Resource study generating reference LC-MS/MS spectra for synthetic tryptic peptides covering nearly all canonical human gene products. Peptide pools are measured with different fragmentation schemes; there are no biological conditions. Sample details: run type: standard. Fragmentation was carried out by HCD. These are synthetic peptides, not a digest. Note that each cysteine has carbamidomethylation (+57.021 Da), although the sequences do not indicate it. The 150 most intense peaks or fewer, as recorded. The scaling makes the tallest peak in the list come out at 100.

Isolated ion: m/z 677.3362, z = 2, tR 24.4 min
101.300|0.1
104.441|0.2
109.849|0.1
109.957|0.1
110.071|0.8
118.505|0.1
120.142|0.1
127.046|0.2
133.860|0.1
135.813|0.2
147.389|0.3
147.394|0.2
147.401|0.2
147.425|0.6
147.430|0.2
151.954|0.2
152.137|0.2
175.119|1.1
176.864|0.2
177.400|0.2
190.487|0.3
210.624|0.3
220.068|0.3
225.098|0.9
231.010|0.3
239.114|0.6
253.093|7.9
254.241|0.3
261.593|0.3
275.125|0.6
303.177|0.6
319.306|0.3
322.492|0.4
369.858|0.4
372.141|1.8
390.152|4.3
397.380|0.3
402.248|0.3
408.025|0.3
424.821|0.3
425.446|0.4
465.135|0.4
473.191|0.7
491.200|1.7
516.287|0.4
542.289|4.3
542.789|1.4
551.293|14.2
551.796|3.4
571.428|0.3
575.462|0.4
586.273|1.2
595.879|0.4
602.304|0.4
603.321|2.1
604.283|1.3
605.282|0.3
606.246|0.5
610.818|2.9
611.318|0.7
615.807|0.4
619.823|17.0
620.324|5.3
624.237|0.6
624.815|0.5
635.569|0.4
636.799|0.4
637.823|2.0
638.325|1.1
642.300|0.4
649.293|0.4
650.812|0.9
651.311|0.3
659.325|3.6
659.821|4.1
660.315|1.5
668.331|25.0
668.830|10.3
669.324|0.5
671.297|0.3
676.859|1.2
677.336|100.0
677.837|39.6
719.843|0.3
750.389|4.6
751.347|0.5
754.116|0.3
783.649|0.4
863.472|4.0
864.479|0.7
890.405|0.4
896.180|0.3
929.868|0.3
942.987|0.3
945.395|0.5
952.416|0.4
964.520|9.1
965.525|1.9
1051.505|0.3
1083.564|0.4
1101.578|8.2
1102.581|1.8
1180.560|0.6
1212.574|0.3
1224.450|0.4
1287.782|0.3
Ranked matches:
1. DHHTLFSNVQR: very high, 99%
Modified residues: none | Chemical formula: C58H88N20O18 | Calculated mass: 1352.6585 Da | Error: -0.5 ppm | Measured neutral mass: 1352.658 Da
Labelled peaks:
110.07 immonium H
175.12 y1
225.10 a2
239.11 internal HT
253.09 b2
275.13 internal HH
303.18 y2
372.14 b3-H2O
390.15 b3
402.25 y3
473.19 b4-H2O
491.20 b4
516.29 y4
542.29 y9-H2O 2+
542.79 y9-H2O 2+ isotope
551.29 y9 2+
551.80 y9 2+ isotope
586.27 b5-H2O
603.32 y5
604.28 b5
605.28 b5 isotope
610.82 y10-H2O 2+
611.32 y10-H2O 2+ isotope
619.82 y10 2+
620.32 y10 2+ isotope
668.33 p-H2O 2+
668.83 p-H2O 2+ isotope
677.34 p 2+
677.84 p 2+ isotope
750.39 y6
751.35 b6
863.47 y7
864.48 y7 isotope
964.52 y8
965.53 y8 isotope
1083.56 y9-H2O
1101.58 y9
1102.58 y9 isotope